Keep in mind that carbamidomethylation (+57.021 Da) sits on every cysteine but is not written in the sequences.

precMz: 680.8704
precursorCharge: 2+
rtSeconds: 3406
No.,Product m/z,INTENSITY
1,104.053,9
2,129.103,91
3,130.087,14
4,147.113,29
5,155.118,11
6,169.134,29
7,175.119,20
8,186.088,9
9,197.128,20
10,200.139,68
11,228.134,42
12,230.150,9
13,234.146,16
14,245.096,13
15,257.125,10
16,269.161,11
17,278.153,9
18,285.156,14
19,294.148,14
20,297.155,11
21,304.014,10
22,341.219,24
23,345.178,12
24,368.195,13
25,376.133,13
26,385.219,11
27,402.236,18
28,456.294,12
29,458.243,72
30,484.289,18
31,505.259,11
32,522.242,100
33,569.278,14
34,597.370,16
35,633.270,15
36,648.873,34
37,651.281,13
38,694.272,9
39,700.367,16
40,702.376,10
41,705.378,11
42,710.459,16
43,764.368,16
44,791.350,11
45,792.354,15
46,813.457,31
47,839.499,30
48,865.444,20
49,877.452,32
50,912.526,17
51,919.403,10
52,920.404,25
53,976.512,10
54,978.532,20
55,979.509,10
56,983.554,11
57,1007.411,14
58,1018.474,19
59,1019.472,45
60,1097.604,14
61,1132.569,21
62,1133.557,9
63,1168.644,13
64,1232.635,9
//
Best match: KANAVLLEPM(ox)MK, 60%; KANAVLLEPMM(ox)K, 40%
Protein: Elongation factor G (fusA, A0AAI8MNR2)
Residues: 595-606
Taxon: Helicobacter cinaedi
Observed mass: 1359.726 Da
Assignments (first sequence): 104.053 M immonium; 129.103 y1-H2O; 130.087 y1-NH3; 147.113 y1; 200.139 b2; 257.125 ANA internal; 278.153 y2; 285.156 NAV internal; 297.155 b3-NH3; 368.195 b4-NH3; 385.219 b4; 456.294 a5; 458.243 y4-CH4SO; 484.289 b5; 522.242 y4; 597.370 b6; 633.270 y5-H2O; 648.873 prec-CH4SO^2+; 651.281 y5; 700.367 y6-CH4SO; 710.459 b7; 764.368 y6; 813.457 y7-CH4SO; 839.499 b8; 877.452 y7; 912.526 y8-CH4SO; 976.512 y8; 983.554 y9-CH4SO; 1097.604 y10-CH4SO; 1168.644 y11-CH4SO; 1232.635 y11
Likely co-fragmented peptide: NLIVQNQMQDR, 2+, precursor 679.85. Ions: 175.119 y1; 228.134 b2; 341.219 b3; 791.350 y6; 919.403 y7; 1018.474 y8

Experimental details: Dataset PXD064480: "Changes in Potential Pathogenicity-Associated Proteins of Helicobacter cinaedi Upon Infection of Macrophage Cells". Taxon: Helicobacter cinaedi CCUG 18818 = ATCC BAA-847. Sample conditions: strain: ATCC BAA-847. The peptides result from digestion with trypsin. Note that the instrument was Q Exactive HF.